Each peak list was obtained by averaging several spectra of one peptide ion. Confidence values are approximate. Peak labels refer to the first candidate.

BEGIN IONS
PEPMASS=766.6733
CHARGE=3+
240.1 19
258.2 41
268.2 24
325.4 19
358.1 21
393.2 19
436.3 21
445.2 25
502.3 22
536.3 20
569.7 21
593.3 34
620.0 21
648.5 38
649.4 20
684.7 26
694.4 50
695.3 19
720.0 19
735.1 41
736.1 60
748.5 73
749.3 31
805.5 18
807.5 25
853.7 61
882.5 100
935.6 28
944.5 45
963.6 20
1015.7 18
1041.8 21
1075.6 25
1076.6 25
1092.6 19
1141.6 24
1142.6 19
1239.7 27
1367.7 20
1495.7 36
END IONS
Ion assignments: 694.4 y6+ | 807.5 y7+ +I | 944.5 y8+ +H | 1075.6 y9+ +M | 620.0 y10++ +Y | 1367.7 y11+ +E | 684.7 y11++ | 720.0 y12++ +A | 1495.7 y13+ +G | 748.5 y13++ | 536.3 b4+ | 1076.6 b19++ | 258.2 y2-H2O+ | 593.3 b5+ or y5+ | 853.7 y15++ or b15++ | 695.3 y6+ M+1
Putative peptide: Q(-17.03)TYC(+57.02)GPIGAEYMHITSTEEK
Conf.: confident, 99%
Next best: none
Modifications: cyclisation to pyroglutamate on Q1 and carbamidomethylation on C4
Chemical formula: C99H148N24O35S2
Monoisotopic mass: 2296.9980 Da
Species: Escherichia coli
Stretches of unproven order: Q1-C4, G5-I7, T15-E19

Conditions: Source organism: Escherichia coli. Precursor fragmentation: HCD. Fragment masses are of low resolution, good to about 0.5 m/z.